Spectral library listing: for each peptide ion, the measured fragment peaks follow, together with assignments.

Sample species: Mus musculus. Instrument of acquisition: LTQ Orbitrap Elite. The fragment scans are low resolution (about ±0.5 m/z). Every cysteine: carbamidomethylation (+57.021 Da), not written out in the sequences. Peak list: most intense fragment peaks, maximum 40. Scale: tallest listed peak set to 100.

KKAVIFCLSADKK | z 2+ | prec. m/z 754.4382
[
275.16=18 "y2"
392.31=20
420.16=15
540.59=15 "b5"
544.14=35
617.35=21 "b11 2+ or y11-H2O 2+"
618.34=13
646.88=14
661.81=51 "y6"
681.37=24
682.19=18
690.65=69 "y12 2+"
701.43=23
705.44=16
719.32=31
727.38=16
731.75=13
735.64=25
736.85=30
744.67=100
745.71=85
787.55=78
788.61=40
820.42=14
890.47=15
891.41=15
960.66=15 "b8"
968.61=24 "y8"
1004.64=12
1082.02=32 "y9"
1086.70=93
1087.67=60
1088.69=19
1143.73=17
1233.78=54 "b11"
1234.73=39 "b11 iso1"
1251.80=32 "y11"
1252.65=13 "y11 iso1"
1272.78=28
1359.77=15
]
Reliability: 99%